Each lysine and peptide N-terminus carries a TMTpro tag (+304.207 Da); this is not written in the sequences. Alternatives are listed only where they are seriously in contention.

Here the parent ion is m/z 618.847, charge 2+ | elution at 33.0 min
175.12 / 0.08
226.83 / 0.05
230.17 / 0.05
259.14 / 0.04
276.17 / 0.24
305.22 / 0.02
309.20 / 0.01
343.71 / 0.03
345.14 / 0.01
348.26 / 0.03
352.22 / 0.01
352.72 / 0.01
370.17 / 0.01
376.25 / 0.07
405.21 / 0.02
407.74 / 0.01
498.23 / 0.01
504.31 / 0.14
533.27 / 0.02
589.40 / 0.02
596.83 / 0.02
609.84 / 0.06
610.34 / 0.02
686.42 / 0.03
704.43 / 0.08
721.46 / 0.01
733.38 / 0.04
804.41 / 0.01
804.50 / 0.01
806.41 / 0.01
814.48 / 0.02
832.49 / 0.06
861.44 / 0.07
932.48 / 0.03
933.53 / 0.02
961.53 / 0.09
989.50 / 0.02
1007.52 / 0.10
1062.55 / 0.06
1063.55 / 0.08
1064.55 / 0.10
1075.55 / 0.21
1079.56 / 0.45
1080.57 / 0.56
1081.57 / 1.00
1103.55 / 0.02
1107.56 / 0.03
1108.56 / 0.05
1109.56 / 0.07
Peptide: AQLSQETR, probability 99%
Molecular formula: C45[13C]7H90N14[15N]2O18 | Matched intensity: 28% | Backbone bonds with an ion: 6 of 7 | Measured neutral mass: 1235.679 Da | Residues whose order the peaks leave open: L3-S4
Labelled peaks:
  175.12 y1
  276.17 y2
  405.21 y3
  533.27 y4
  733.38 y6
  861.44 y7
  376.25 b1
  504.31 b2
  704.43 b4
  832.49 b5
  961.53 b6
  259.14 y2-NH3
  686.42 b4-H2O
  814.48 b5-H2O
  348.26 a1
  589.40 a3
  933.53 a6
  609.84 parent-H2O(2+)
  610.34 parent-NH3(2+)
  345.14 SQE internal
  305.22 tag ion

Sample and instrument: Proteins were cut into peptides with trypsin. Mass spectrometer used: Orbitrap Fusion Lumos.